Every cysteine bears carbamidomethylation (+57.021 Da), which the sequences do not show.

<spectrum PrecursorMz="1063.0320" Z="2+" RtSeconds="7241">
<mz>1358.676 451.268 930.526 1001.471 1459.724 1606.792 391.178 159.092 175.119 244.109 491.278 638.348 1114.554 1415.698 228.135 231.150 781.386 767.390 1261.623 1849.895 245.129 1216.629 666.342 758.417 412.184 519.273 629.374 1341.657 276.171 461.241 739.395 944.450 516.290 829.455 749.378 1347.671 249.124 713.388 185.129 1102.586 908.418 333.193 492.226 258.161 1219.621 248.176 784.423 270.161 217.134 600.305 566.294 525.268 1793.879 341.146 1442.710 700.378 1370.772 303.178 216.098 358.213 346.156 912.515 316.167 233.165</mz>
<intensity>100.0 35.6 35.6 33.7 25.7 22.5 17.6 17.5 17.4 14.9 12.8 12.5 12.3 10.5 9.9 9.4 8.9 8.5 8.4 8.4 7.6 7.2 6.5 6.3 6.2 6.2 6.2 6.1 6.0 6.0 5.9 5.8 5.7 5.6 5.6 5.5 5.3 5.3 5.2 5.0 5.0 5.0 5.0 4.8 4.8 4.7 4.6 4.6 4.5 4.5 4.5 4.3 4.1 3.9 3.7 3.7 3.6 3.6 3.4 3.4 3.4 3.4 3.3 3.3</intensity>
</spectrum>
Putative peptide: KFGWFTPFIGYSQDYLR
Est. probability: 99%
Mods: none
Elemental formula: C105H141N23O25
Mass error: +1.2 ppm
Share of listed intensity explained: 71%
Bonds covered: 13 of 16
Marked peaks: 159.092 [Imm-W] | 175.119 [y1] | 216.098 [SQ internal] | 217.134 [PF-CO internal] | 244.109 [GW internal] | 245.129 [PF internal] | 248.176 [a2] | 249.124 [FT internal] | 258.161 [b2-H2O] | 276.171 [b2] | 316.167 [b3-NH3] | 333.193 [b3] | 358.213 [PFI internal] | 391.178 [FGW internal] | 451.268 [y3] | 491.278 [a4] | 492.226 [GWFT internal] | 519.273 [b4] | 566.294 [y4] | 638.348 [a5] | 666.342 [b5] | 739.395 [a6] | 749.378 [b6-H2O] | 767.390 [b6] | 781.386 [y6] | 944.450 [y7] | 1001.471 [y8] | 1114.554 [y9] | 1261.623 [y10] | 1341.657 [y11-NH3] | 1358.676 [y11] | 1442.710 [y12-NH3] | 1459.724 [y12] | 1606.792 [y13] | 1849.895 [y15]

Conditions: The specimen is from Fusobacterium nucleatum subsp. nucleatum ATCC 23726. The sample: strain: ATCC 23726; material: cells; genome: NZ_CP028109.1. Proteins were cut into peptides with trypsin. The mass spectrometer used was Orbitrap Fusion, with HCD as the fragmentation method.